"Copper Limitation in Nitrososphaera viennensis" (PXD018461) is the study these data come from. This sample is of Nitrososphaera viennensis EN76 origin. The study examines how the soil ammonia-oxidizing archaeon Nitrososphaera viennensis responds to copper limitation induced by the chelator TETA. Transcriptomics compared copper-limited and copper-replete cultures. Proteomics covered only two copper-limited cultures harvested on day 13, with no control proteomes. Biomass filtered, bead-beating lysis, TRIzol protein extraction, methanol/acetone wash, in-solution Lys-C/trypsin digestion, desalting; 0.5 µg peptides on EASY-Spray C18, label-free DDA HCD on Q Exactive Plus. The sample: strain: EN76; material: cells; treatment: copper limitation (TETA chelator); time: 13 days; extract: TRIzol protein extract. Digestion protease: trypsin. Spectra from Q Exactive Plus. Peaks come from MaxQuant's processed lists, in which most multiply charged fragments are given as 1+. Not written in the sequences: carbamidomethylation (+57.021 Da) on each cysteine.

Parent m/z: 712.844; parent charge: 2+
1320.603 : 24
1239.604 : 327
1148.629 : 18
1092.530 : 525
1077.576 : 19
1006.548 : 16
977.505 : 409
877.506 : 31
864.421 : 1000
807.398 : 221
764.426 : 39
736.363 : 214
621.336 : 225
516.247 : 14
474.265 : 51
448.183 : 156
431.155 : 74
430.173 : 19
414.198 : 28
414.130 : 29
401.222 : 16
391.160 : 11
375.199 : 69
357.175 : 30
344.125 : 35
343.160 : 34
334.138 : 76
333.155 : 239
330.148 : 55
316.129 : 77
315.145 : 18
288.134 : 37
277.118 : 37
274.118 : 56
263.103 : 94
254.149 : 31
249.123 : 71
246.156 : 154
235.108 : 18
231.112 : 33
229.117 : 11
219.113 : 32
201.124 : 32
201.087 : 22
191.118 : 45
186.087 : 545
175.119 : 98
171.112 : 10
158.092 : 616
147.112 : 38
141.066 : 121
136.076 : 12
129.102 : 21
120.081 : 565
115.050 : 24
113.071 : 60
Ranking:
* NAFDLGADFVEAR (99%)
Mods: none; Calculated monoisotopic mass: 1423.6732 Da; Cleavages seen: 11 of 12; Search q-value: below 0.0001; From protein: 3-dehydroquinate dehydratase (aroD, A0A060HHF2)
Fragment ions: 120.081: imm F, 158.092: a2, 171.112: int(LG), 175.119: y1, 186.087: b2, 191.118: int(AF-CO), 201.087: int(EA), 201.124: int(DL-CO), 219.113: int(AF), 229.117: int(DL), 235.108: int(FD-CO), 246.156: y2, 263.103: int(FD), 315.145: b3-H2O, 316.129: b3-NH3, 333.155: b3, 334.138: int(AFD), 357.175: int(DLGA), 375.199: y3, 391.160: int(GADF), 430.173: b4-H2O, 431.155: b4-NH3, 448.183: b4, 474.265: y4, 621.336: y5, 736.363: y6, 807.398: y7, 864.421: y8, 977.505: y9, 1092.530: y10, 1239.604: y11